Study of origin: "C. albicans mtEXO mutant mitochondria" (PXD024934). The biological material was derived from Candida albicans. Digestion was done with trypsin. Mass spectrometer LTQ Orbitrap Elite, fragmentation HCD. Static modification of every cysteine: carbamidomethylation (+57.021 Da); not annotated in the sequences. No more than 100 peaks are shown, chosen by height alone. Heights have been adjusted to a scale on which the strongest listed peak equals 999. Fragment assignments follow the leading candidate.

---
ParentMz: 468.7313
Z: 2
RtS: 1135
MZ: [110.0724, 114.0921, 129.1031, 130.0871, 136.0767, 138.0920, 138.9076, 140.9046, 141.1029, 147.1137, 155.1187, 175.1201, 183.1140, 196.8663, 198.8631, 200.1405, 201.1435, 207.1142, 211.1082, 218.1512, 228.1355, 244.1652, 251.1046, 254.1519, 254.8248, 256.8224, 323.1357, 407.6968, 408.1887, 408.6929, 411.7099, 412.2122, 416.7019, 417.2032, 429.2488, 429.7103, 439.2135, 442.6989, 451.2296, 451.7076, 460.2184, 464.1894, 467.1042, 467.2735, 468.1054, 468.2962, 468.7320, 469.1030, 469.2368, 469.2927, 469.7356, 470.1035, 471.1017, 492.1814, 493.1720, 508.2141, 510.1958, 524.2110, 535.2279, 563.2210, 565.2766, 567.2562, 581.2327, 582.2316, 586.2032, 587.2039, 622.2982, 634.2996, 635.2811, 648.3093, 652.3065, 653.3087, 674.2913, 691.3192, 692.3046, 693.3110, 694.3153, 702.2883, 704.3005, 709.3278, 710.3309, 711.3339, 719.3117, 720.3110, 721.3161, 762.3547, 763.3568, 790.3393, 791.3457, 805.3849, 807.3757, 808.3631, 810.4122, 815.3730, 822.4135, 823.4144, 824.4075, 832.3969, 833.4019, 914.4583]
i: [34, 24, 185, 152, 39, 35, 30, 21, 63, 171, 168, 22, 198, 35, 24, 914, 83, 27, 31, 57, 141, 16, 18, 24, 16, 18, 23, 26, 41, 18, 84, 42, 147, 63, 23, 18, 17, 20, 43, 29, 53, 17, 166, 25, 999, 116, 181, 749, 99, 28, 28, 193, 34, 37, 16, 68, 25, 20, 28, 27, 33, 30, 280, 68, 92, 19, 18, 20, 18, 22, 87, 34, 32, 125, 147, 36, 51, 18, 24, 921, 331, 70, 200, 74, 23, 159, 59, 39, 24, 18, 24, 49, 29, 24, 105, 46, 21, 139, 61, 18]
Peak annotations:
- 709.3278: y_6
- 200.1405: a_2
- 710.3309: y_6 isotope
- 468.7320: prec++
- 762.3547: b_7
- 692.3046: y_6-NH3
- 228.1355: b_2
- 691.3192: y_6-H2O
- 822.4135: y_7
- 469.2368: prec++ isotope
- 652.3065: y_5
- 411.7099: y_7++
- 201.1435: a_2 isotope
- 711.3339: y_6 2nd isotope
- 763.3568: b_7 isotope
- 460.2184: prec-NH3++
- 823.4144: y_7 isotope
- 451.2296: y_3
- 412.2122: y_7++ isotope
- 693.3110: y_6-NH3 isotope
- 653.3087: y_5 isotope
- 565.2766: y_4
- 211.1082: b_2-NH3
- 469.7356: prec++ 2nd isotope
- 175.1201: y_1
- 634.2996: y_5-H2O
- 635.2811: y_5-NH3
- 805.3849: y_7-NH3
Sequence: NLGSNEFR
Probability correct: 75%
Alternatives: other - 25%
Precursor neutral mass: 935.448 Da